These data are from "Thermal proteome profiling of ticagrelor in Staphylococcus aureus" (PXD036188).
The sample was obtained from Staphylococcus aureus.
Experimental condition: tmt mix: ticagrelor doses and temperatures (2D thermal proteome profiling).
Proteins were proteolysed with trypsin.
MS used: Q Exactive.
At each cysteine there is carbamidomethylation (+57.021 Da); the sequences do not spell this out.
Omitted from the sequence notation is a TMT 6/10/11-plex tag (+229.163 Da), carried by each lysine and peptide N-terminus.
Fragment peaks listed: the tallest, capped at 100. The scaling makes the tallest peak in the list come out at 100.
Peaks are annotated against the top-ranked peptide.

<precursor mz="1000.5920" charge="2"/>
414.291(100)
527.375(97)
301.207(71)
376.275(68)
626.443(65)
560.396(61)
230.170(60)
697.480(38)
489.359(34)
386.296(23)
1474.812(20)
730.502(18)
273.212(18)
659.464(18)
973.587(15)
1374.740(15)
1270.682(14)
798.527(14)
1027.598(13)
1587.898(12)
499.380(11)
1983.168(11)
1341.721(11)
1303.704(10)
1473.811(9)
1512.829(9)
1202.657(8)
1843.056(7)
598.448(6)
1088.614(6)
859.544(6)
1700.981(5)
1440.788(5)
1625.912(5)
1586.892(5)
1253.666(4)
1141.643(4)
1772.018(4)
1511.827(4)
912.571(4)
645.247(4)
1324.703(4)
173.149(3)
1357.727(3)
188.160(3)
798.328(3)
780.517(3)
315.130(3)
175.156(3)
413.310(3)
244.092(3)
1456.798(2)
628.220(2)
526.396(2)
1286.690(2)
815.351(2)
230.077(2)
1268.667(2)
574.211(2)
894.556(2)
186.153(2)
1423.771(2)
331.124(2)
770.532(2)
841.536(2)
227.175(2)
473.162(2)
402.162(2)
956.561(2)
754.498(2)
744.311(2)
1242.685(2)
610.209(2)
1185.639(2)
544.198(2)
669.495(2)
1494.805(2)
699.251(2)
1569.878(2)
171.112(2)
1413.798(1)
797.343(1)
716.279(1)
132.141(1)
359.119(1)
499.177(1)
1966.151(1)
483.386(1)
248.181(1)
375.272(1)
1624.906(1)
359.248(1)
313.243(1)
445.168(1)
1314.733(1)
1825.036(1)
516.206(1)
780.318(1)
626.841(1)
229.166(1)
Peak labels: internal VA = 171.112; internal II = 227.175; internal ND = 230.077; cleaved tag = 230.170; internal NE = 244.092; a1 = 273.212; b1 = 301.207; internal NEA = 315.130; internal TND = 331.124; internal DNE = 359.119; y1-NH3 = 359.248; y1 = 376.275; a2 = 386.296; internal ATND = 402.162; b2 = 414.291; internal TNDN = 445.168; internal NDNE = 473.162; y2 = 489.359; a3 = 499.380; b3 = 527.375; y3 = 560.396; a4 = 598.448; b4 = 626.443; y4 = 659.464; b5 = 697.480; y5 = 730.502; a6 = 770.532; b6-H2O = 780.517; b6 = 798.527; y6-H2O = 841.536; y6 = 859.544; b7-H2O = 894.556; b7 = 912.571; y7-NH3 = 956.561; y7 = 973.587; b8 = 1027.598; y8 = 1088.614; b9 = 1141.643; y9-NH3 = 1185.639; y9 = 1202.657; a10 = 1242.685; b10-NH3 = 1253.666; b10 = 1270.682; y10 = 1303.704; b11-NH3 = 1324.703; b11 = 1341.721; y11-NH3 = 1357.727; y11 = 1374.740; b12-NH3 = 1423.771; b12 = 1440.788; y12 = 1473.811; b13-NH3 = 1494.805; b13 = 1511.827; y13-NH3 = 1569.878; y13 = 1586.892; b14 = 1624.906
Best match: AIIVATNDNEAVAIK
How sure: very strong
PTMs: only the fixed ones | Intensity explained: 86% | Bonds covered: 14 of 14 | From protein: Methionyl-tRNA formyltransferase (fmt, P64136) | Residues: 268-282 | Order not fixed by the main ion series: none